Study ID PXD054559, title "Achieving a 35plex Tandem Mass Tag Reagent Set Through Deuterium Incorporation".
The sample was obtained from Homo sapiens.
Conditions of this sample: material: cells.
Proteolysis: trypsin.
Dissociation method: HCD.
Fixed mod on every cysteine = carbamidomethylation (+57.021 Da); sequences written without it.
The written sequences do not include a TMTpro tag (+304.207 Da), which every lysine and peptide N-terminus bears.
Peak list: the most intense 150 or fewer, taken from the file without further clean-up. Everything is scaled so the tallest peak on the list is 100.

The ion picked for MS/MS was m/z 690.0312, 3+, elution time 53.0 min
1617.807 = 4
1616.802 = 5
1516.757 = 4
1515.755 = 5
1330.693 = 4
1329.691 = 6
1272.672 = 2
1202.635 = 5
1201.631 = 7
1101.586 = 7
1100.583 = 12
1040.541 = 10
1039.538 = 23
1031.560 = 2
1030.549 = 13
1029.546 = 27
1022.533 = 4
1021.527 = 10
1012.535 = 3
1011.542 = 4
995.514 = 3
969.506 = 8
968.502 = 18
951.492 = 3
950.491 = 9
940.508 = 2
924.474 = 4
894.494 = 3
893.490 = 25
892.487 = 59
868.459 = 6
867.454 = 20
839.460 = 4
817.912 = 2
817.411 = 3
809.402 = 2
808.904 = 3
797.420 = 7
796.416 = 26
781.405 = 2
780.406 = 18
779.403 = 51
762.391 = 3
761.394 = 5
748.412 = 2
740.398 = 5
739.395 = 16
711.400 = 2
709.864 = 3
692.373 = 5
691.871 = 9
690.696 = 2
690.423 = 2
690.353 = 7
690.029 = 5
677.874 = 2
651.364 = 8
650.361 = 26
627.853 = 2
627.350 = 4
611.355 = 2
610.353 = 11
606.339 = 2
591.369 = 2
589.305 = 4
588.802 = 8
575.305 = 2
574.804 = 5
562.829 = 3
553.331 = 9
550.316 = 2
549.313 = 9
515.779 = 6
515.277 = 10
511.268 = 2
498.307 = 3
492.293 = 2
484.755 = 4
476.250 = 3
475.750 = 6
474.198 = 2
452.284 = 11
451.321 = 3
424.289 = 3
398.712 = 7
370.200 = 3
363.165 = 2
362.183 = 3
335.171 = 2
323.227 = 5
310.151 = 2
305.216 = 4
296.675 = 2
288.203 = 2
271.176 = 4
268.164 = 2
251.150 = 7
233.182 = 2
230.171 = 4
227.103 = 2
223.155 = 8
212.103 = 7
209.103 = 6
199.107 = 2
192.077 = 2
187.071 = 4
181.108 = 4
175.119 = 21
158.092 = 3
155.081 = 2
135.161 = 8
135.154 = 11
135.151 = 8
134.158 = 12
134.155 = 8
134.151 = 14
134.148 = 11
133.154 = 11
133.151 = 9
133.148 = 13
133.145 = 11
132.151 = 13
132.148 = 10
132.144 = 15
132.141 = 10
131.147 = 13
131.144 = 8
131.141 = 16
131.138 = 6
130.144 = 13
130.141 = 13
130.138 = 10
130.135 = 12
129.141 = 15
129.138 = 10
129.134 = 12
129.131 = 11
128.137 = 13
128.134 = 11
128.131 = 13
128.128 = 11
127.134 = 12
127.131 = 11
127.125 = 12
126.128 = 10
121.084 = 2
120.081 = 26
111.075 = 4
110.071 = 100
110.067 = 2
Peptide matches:
  FTGEGATAHLETGGFIR: 99%
PTMs: only the fixed ones
Elemental formula: C86[13C]7H143N23[15N]2O28
Calculated monoisotopic mass: 2067.0710 Da
Error: +0.4 ppm
Cleavages seen: 16 of 16
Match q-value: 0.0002
Protein: Choline dehydrogenase, mitochondrial (CHDH, Q8NE62)
Protein positions: 372-388
Organism: Homo sapiens
Neutral mass: 2067.072 Da
Fragment assignments:
y(1)	175.119
y(2)	288.203
y(4)	492.293
y(5)	549.313
y(6)	650.361
y(7)	779.403
y(8)	892.487
y(9)	1029.546
y(9)^2	515.277
y(10)	1100.583
y(11)	1201.631
y(12)	1272.672
y(13)	1329.691
y(15)	1515.755
y(16)	1616.802
y(16)^2	808.904
b(1)	452.284
b(2)	553.331
b(3)	610.353
b(4)	739.395
b(5)	796.416
b(6)	867.454
b(7)	968.502
b(8)	1039.538
b(9)^2	588.802
b(11)^2	709.864
b(14)^2	817.411
y(1)-17	158.092
y(2)-17	271.176
y(7)-18	761.394
y(9)-18	1011.542
b(7)-18	950.491
b(8)-18	1021.527
a(1)	424.289
a(4)	711.400
a(6)	839.460
a(7)	940.508
p^3	690.029
internal AH-28	181.108
internal GE	187.071
internal AH	209.103
internal HL-28	223.155
internal HL	251.150
internal TAH	310.151
internal TGGF	363.165
immonium H	110.071
immonium F	120.081
tag ion	305.216
reporter	126.128
reporter	127.125
reporter	127.131
reporter	127.134
reporter	128.128
reporter	128.131
reporter	128.134
reporter	128.137
reporter	129.131
reporter	129.134
reporter	129.138
reporter	129.141
reporter	130.135
reporter	130.138
reporter	130.141
reporter	130.144
reporter	131.138
reporter	131.141
reporter	131.144
reporter	131.147
reporter	132.141
reporter	132.144
reporter	132.148
reporter	132.151
reporter	133.145
reporter	133.148
reporter	133.151
reporter	133.154
reporter	134.148
reporter	134.151
reporter	134.155
reporter	134.158
reporter	135.151
reporter	135.154
reporter	135.161
immonium H isotope	111.075
immonium F isotope	121.084
y(9)^2 isotope	515.779
y(5) isotope	550.316
b(9)^2 isotope	589.305
b(3) isotope	611.355
y(6) isotope	651.364
b(4) isotope	740.398
y(7)-18 isotope	762.391
y(7) isotope	780.406
y(7) 2nd isotope	781.405
b(5) isotope	797.420
y(16)^2 isotope	809.402
b(14)^2 isotope	817.912
b(6) isotope	868.459
y(8) isotope	893.490
y(8) 2nd isotope	894.494
b(7)-18 isotope	951.492
b(7) isotope	969.506
b(8)-18 isotope	1022.533
y(9) isotope	1030.549
y(9) 2nd isotope	1031.560
b(8) isotope	1040.541
y(10) isotope	1101.586
y(11) isotope	1202.635
y(13) isotope	1330.693
y(15) isotope	1516.757
y(16) isotope	1617.807